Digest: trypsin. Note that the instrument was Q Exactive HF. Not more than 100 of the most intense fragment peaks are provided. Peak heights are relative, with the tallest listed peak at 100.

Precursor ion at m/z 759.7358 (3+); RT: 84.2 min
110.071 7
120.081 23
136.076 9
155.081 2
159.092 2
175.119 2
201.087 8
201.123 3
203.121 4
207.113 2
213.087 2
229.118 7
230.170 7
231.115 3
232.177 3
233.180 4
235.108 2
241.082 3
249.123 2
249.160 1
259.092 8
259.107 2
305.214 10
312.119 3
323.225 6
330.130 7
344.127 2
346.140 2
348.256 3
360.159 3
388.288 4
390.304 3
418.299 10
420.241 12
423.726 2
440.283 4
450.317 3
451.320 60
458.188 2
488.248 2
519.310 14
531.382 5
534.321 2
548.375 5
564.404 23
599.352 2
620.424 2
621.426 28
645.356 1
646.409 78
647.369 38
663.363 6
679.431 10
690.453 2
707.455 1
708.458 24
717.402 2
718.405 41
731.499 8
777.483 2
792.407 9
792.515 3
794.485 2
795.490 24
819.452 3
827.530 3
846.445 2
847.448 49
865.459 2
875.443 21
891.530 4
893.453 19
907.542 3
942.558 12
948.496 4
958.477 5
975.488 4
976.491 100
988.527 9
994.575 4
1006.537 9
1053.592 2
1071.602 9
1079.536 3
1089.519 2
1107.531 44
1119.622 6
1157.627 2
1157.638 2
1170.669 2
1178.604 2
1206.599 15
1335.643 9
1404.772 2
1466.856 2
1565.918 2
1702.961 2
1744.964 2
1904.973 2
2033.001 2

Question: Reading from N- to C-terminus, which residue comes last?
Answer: Lysine, symbol K.

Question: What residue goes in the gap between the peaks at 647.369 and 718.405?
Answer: That is a gap of 71.036, so it matches alanine (A) (residue mass 71.037).

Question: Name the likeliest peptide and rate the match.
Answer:
1. [+304.2071]-N[+0.9840]VQAEEMVEFSSGLK[+304.2071], 99%

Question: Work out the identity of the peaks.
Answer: 451.32 = y1 +K[+304.2071], 564.40 = y2 +L, 621.43 = y3 +G, 708.46 = y4 +S, 795.49 = y5 +S, 942.56 = y6 +F, 1071.60 = y7 +E, 1170.67 = y8 +V, 420.24 = b1 +[+304.2071]-N[+0.9840], 519.31 = b2 +V, 647.37 = b3 +Q, 718.41 = b4 +A, 847.45 = b5 +E, 976.49 = b6 +E, 1107.53 = b7 +M, 1206.60 = b8 +V, 1335.64 = b9 +E, 690.45 = y4-H2O, 777.48 = y5-H2O, 1053.59 = y7-H2O, 958.48 = b6-H2O, 1089.52 = b7-H2O, 819.45 = a5, 948.50 = a6, 1079.54 = a7, 1178.60 = a8, 201.09 = AE internal, 201.12 = VE-CO internal, 203.12 = MV-CO internal, 207.11 = FS-CO internal, 229.12 = VE internal, 231.12 = MV internal, 235.11 = FS internal, 241.08 = EE-H2O internal, 259.09 = EE internal, 312.12 = AEE-H2O internal, 330.13 = AEE internal, 360.16 = EMV internal, 458.19 = QAEE internal, 120.08 = F immonium, 305.21 = cleaved tag